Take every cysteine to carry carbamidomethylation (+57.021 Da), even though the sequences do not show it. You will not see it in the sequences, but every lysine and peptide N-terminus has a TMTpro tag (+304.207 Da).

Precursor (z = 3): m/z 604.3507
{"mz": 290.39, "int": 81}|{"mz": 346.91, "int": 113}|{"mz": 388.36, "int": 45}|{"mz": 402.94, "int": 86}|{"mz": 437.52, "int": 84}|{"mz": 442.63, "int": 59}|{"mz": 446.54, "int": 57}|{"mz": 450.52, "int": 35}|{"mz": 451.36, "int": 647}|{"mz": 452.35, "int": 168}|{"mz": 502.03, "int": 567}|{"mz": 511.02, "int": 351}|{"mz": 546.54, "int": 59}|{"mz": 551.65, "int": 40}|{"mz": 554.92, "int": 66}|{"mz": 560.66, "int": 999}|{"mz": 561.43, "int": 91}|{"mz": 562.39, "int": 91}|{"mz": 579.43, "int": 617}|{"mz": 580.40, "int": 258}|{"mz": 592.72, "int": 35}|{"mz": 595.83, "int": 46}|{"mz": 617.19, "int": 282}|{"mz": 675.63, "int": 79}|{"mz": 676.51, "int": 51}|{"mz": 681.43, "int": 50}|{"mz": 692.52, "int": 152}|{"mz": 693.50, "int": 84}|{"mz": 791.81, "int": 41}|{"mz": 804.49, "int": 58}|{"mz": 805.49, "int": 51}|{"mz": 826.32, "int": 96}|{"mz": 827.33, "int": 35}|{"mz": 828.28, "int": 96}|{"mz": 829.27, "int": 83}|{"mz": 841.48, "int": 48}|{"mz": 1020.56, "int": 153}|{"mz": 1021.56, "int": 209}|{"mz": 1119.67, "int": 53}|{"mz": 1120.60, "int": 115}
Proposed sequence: LQEESEVLQK (confidence 99%)
Modified residues: only the fixed ones
Precursor mass error: -1.7 ppm
Matched intensity: 77%
Bonds covered: 7 of 9
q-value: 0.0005
Organism: Homo sapiens
Observed mass: 1810.030 Da
Stretches of unproven order: L1-Q2
Peak identities:
290.39  y2^2+
346.91  y3^2+
402.94  b4^2+
437.52  b5-H2O^2+
446.54  b5^2+
451.36  y1
452.35  y1 13C
502.03  b6-H2O^2+
511.02  b6^2+
546.54  b2
560.66  b7^2+
579.43  y2
580.40  y2 13C
617.19  b8^2+
692.52  y3
693.50  y3 13C
804.49  b4
1020.56  b6
1119.67  b7

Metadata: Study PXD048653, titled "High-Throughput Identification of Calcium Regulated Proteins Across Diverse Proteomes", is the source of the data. Sampled organism(s): Homo sapiens. Recorded for this sample: strain: HEK293T; material: cell lysate, soluble fraction after heating; treatment: thermal gradient 42-62 °C (PISA); fraction: 2. Protease: trypsin. Instrument = Orbitrap Eclipse; fragmentation = CID. Expect fragment mass errors of up to 0.5 m/z.